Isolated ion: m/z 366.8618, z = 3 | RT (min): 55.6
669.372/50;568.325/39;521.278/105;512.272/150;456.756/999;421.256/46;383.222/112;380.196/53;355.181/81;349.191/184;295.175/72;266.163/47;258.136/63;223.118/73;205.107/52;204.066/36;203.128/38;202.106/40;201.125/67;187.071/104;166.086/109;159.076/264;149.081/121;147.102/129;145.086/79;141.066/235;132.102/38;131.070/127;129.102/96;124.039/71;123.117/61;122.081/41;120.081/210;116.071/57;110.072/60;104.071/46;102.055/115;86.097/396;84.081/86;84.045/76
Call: GESRTFRVF
Assignment confidence: 99%
Modified residues: none; Molecular formula: C49H75N15O14; Calculated mass: 1097.5618 Da; Explained intensity: 47%; Organism: Homo sapiens; Measured neutral mass: 1097.564 Da; Order taken from the database: S3-R4, R7-V8
Labelled peaks:
456.756: y7++
159.076: a2
120.081: Imm-F
512.272: y8-H2O++
102.055: Imm-E
166.086: y1
521.278: y8++
187.071: b2
84.045: Imm-E-H2O
669.372: y5
421.256: y3
568.325: y4

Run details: The sample analysed here came from Homo sapiens. Sample details: strain: HMy2.C1R transfected with HLA-B*40:02; material: B lymphoblastoid cells; extract: HLA class I-bound peptides (W6/32 immunoaffinity, acid elution). Peptides analyzed as is, no protease digest. The instrument in this experiment was Q Exactive; ions were fragmented by HCD.